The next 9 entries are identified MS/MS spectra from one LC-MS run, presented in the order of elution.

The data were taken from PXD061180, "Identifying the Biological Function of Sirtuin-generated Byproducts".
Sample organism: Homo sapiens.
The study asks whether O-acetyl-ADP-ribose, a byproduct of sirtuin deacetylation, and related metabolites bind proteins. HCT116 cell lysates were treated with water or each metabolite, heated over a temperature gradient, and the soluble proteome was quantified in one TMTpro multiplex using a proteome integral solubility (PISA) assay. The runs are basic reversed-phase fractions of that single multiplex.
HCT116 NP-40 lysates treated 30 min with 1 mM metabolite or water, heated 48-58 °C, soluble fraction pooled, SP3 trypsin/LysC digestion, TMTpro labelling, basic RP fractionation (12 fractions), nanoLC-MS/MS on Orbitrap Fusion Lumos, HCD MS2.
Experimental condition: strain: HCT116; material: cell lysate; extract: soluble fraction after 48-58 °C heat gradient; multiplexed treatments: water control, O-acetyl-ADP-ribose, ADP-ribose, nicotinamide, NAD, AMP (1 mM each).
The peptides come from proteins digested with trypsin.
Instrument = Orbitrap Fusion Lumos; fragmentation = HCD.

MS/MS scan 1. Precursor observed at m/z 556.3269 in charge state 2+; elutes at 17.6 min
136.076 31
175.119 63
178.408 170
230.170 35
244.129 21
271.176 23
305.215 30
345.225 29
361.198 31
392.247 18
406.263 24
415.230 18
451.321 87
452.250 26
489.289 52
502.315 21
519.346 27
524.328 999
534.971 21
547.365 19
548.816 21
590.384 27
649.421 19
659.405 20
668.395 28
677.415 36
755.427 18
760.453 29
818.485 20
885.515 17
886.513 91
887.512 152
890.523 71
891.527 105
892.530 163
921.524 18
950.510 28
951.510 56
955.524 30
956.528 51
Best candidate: [TMTpro]-TLASM[Oxidation]LR
Chance of being right: 0.90
Not ruled out: n/a
Theoretical neutral mass: 1110.6392 Da
Peaks accounted for: {"y1": 175.119, "b1": 406.263, "b2": 519.346, "b3": 590.384, "b4": 677.415, "y2-NH3": 271.176, "b4-H2O": 659.405, "b5-CH4SO": 760.453, "a4": 649.421, "precursor-CH4SO++": 524.328, "intact tag": 305.215}

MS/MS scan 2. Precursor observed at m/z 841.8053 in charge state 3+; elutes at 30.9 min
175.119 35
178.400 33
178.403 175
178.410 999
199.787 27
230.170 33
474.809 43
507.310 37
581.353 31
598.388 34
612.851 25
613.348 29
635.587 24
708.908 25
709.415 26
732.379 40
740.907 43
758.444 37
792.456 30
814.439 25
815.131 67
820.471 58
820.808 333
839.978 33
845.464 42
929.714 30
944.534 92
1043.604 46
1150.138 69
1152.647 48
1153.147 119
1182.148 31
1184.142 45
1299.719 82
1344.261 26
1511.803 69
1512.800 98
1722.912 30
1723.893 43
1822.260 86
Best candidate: [TMTpro]-K[TMTpro]M[Oxidation]QPDQQVVINC[Carbamidomethyl]AIVR
Chance of being right: 0.90
Not ruled out: n/a
Theoretical neutral mass: 2522.3958 Da
Peaks accounted for: {"y1": 175.119, "y6": 732.379, "y7": 845.464, "y8": 944.534, "y9": 1043.604, "y11": 1299.719, "y13": 1511.803, "b5++": 612.851, "b7++": 740.907, "b9++": 839.978, "precursor-CH4SO+++": 820.471, "b5++ 13C": 613.348, "y13 13C": 1512.800}

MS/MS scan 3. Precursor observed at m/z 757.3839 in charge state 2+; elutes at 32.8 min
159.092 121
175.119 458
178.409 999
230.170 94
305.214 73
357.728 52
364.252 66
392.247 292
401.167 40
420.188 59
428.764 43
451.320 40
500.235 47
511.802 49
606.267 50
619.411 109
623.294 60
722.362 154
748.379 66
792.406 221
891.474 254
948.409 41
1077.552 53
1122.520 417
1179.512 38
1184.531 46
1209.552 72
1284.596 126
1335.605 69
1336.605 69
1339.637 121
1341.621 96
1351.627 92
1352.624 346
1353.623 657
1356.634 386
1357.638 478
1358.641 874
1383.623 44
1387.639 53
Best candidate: [TMTpro]-SPSSEVWFDR
Chance of being right: 0.99
Not ruled out: n/a
Theoretical neutral mass: 1512.7533 Da
Peaks accounted for: {"y1": 175.119, "y4": 623.294, "y5": 722.362, "y9": 1122.520, "b1": 392.247, "b5": 792.406, "b6": 891.474, "b7": 1077.552, "b9": 1339.637, "y3-NH3": 420.188, "y4-NH3": 606.267, "a1": 364.252, "precursor-H2O++": 748.379, "int(PSSE)": 401.167, "int(PSSEV)": 500.235, "imm W": 159.092, "intact tag": 305.214}

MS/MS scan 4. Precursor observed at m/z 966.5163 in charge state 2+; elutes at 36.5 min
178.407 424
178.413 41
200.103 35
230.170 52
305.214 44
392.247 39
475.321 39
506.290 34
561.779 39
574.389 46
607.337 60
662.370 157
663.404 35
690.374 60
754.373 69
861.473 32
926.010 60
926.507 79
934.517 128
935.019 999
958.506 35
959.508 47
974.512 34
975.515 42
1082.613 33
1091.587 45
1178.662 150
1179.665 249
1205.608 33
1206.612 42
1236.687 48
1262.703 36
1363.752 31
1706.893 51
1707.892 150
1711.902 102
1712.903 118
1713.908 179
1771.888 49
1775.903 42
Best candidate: [TMTpro]-SNTM[Oxidation]PPNLGNAGLLGR
Chance of being right: 0.90
Not ruled out: n/a
Theoretical neutral mass: 1931.0219 Da
Peaks accounted for: {"y12": 1178.662, "b1": 392.247, "b2": 506.290, "b3": 607.337, "b4": 754.373, "b4-CH4SO": 690.374, "precursor-CH4SO++": 934.517, "intact tag": 305.214}

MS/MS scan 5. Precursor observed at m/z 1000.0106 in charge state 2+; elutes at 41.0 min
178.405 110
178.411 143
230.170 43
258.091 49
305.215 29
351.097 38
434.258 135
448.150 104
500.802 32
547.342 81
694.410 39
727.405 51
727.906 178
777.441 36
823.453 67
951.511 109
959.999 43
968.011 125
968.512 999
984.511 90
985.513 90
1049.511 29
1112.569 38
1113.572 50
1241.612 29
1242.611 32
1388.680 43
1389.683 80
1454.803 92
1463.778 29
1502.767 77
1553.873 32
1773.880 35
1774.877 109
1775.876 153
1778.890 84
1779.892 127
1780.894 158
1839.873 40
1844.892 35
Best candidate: [TMTpro]-EIFEQPESVVNTM[Oxidation]R
Chance of being right: 0.90
Not ruled out: n/a
Theoretical neutral mass: 1998.0053 Da
Peaks accounted for: {"b1": 434.258, "b2": 547.342, "b3": 694.410, "b4": 823.453, "b5": 951.511, "y9-CH4SO": 984.511, "y10-CH4SO": 1112.569, "y11-CH4SO": 1241.612, "y12-CH4SO": 1388.680, "precursor-CH4SO++": 968.011, "intact tag": 305.215, "y9-CH4SO 13C": 985.513, "y10-CH4SO 13C": 1113.572, "y11-CH4SO 13C": 1242.611}

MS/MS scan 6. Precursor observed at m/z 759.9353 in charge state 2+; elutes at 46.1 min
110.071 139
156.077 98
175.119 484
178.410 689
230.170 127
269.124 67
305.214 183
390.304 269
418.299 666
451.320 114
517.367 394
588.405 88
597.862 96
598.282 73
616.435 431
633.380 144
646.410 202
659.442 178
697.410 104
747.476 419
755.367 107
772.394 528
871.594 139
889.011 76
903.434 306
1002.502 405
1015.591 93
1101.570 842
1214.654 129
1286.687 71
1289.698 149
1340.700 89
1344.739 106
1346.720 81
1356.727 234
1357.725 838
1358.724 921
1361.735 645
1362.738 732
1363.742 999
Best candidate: [TMTpro]-IVVMPGGGITDR
Chance of being right: 0.99
Not ruled out: n/a
Theoretical neutral mass: 1517.8560 Da
Peaks accounted for: {"y1": 175.119, "y8": 772.394, "y9": 903.434, "y10": 1002.502, "y11": 1101.570, "b1": 418.299, "b2": 517.367, "b3": 616.435, "b4": 747.476, "b8": 1015.591, "b11": 1344.739, "y8-NH3": 755.367, "a1": 390.304, "int(PGGG)": 269.124, "intact tag": 305.214}

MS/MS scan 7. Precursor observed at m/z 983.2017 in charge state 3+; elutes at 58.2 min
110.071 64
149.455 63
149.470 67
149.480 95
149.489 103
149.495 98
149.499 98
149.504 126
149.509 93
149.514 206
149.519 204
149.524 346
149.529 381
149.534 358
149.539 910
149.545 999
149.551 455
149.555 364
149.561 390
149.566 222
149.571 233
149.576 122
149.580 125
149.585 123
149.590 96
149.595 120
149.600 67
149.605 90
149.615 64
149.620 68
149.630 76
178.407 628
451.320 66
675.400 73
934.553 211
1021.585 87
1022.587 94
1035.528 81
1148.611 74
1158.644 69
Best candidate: [TMTpro]-EAAVSASDILQESAIHSPGTVEK[TMTpro]
Chance of being right: 0.90
Not ruled out: n/a
Theoretical neutral mass: 2946.5795 Da
Peaks accounted for: {"y1": 451.320, "y6": 934.553, "y7": 1021.585, "y8": 1158.644, "b4": 675.400, "b8": 1035.528, "b9": 1148.611, "imm H": 110.071, "y7 13C": 1022.587}

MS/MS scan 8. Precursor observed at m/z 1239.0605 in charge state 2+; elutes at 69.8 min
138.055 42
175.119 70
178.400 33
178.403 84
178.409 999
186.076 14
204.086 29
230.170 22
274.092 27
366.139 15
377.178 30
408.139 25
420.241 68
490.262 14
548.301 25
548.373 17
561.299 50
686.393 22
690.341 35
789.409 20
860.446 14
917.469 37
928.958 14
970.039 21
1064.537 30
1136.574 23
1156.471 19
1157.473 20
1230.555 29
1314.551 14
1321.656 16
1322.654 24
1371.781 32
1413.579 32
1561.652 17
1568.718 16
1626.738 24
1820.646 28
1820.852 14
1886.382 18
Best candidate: [TMTpro]-DQGSC[Carbamidomethyl]GSC[Carbamidomethyl]WAFGAVEAISDR
Chance of being right: 0.99
Not ruled out: n/a
Theoretical neutral mass: 2476.1072 Da
Peaks accounted for: {"y1": 175.119, "y3": 377.178, "y4": 490.262, "y5": 561.299, "y6": 690.341, "y7": 789.409, "y8": 860.446, "y9": 917.469, "y10": 1064.537, "y12": 1321.656, "y14": 1568.718, "b1": 420.241, "b2": 548.301, "b8": 1156.471, "b10": 1413.579, "precursor-NH3++": 1230.555, "b8 13C": 1157.473, "y12 13C": 1322.654}

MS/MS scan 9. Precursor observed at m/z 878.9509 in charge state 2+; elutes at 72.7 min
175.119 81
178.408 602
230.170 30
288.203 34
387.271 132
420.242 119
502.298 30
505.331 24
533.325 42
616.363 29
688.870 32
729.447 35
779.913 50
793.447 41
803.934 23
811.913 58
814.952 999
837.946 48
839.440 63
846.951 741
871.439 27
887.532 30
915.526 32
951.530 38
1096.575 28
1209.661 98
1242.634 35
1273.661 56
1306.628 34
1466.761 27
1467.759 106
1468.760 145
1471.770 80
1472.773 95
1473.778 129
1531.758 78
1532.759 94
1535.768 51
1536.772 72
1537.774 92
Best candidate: [TMTpro]-DLM[Oxidation]LWM[Oxidation]EDVIR
Chance of being right: 0.90
Not ruled out: n/a
Theoretical neutral mass: 1755.8860 Da
Peaks accounted for: {"y1": 175.119, "y2": 288.203, "y3": 387.271, "y4": 502.298, "b1": 420.242, "b2": 533.325, "b4": 793.447, "y10-CH4SO": 1273.661, "b3-CH4SO": 616.363, "b4-CH4SO": 729.447, "b5-CH4SO": 915.526, "b8-CH4SO": 1306.628, "a2": 505.331, "precursor-CH4SO++": 846.951}